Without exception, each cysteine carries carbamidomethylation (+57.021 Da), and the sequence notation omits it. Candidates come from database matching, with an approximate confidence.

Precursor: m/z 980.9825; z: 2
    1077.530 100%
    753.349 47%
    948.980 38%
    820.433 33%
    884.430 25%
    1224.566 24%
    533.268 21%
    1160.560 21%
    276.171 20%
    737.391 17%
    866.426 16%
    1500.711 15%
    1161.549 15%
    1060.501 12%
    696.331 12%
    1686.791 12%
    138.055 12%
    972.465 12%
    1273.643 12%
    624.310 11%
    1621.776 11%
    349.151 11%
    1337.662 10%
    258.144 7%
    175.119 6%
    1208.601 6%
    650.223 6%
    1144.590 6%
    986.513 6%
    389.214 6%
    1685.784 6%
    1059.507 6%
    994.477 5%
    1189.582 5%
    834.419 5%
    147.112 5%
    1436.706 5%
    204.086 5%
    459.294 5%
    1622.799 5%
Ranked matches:
1. FKGQYLM(+15.99)PNIGYGSNQK (high, 99%)
Elemental formula: C88H133N23O26S | Intensity explained: 86% | Cleavages seen: 12 of 16 | Protein match: 60S ribosomal protein L32 (100115795, K7J204) | Organism: Nasonia vitripennis | Precursor neutral mass: 1959.950 Da | Residues whose order the peaks leave open: F1-K2, G3-Q4, P8-N9, G13-S14
Peak annotations:
mz,ion
1077.530,y10
753.349,y7
948.980,precursor-CH4SO++
820.433,b7-CH4SO
884.430,b7
1224.566,y11
533.268,y5
1160.560,y11-CH4SO
276.171,b2
737.391,b6
866.426,y8
1500.711,y13
1060.501,y10-NH3
696.331,y6
1686.791,b15
972.465,precursor-NH3++
1273.643,y12-CH4SO
624.310,b5
349.151,int. GQY
1337.662,y12
258.144,y2-NH3
1208.601,b10
389.214,y3
1685.784,y15
1059.507,y10-H2O
147.112,y1
1436.706,y13-CH4SO
1622.799,b15-CH4SO

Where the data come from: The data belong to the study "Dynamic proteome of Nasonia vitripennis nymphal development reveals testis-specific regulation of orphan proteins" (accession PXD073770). Material from Nasonia vitripennis was analysed. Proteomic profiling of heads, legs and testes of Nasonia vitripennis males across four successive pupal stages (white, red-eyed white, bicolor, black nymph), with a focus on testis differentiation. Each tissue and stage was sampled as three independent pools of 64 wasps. Digestion was done with trypsin. Instrument = Q Exactive HF.